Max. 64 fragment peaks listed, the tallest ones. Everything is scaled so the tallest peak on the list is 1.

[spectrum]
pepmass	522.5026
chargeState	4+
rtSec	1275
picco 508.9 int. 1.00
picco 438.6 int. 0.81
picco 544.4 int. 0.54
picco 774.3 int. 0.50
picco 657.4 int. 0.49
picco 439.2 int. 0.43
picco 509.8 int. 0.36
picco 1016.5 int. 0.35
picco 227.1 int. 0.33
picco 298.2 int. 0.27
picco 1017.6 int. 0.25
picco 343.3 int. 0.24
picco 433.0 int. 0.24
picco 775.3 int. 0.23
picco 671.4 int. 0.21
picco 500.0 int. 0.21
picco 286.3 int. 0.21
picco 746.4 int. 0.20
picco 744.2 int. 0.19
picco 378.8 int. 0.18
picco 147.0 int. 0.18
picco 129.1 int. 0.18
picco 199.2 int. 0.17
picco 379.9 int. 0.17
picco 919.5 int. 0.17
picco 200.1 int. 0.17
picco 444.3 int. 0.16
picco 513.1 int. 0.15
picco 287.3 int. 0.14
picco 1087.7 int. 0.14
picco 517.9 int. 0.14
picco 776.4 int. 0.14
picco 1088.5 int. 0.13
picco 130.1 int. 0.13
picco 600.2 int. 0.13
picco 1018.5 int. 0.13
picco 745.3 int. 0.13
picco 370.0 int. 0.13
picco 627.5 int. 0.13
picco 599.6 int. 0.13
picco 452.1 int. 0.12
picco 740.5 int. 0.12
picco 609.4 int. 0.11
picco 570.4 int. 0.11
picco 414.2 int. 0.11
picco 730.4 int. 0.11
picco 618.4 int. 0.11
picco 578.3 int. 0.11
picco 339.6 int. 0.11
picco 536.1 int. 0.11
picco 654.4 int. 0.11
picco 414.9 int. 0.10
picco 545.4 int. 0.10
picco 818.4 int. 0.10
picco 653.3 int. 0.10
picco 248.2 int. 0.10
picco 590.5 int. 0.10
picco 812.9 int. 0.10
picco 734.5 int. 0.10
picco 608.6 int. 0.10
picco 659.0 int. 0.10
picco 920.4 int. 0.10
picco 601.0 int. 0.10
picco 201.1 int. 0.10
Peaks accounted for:
147.0 y1 +K
343.3 y3 +PV
818.4 y7
919.5 y8 +T
1016.5 y9 +P
508.9 y9²⁺
544.4 y10²⁺ +A
657.4 y12²⁺ +PE
438.6 y12³⁺
570.4 b5
671.4 b6 +T
774.3 b7 +C
129.1 y1-H2O
746.4 a7
775.3 b7 iso1
920.4 y8 iso1
1017.6 y9 iso1
Top hit: NLREGTCPEAPTDECKPVK
ID confidence: 99%
Also possible: n/a
Chemical formula: C86H143N25O31S2
Calculated mass: 2085.9823 Da
Explained intensity: 45%
From protein: Serotransferrin (TF, P02787)
Protein positions: 344-362
Species: Homo sapiens
Measured neutral mass: 2085.981 Da
Residues the ladder does not order: N1-G5, P8-E9, D13-K16, P17-V18

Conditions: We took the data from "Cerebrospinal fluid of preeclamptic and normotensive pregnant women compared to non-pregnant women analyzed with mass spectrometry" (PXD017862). The material is from Homo sapiens. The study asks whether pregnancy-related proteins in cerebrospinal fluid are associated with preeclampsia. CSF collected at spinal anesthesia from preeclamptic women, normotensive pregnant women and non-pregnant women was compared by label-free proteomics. Experimental condition: material: cerebrospinal fluid. Protein digestion was performed with trypsin. Fragmentation by HCD; spectra measured on Orbitrap Fusion Lumos. Fragments were measured at unit resolution, so match them within 0.5 m/z.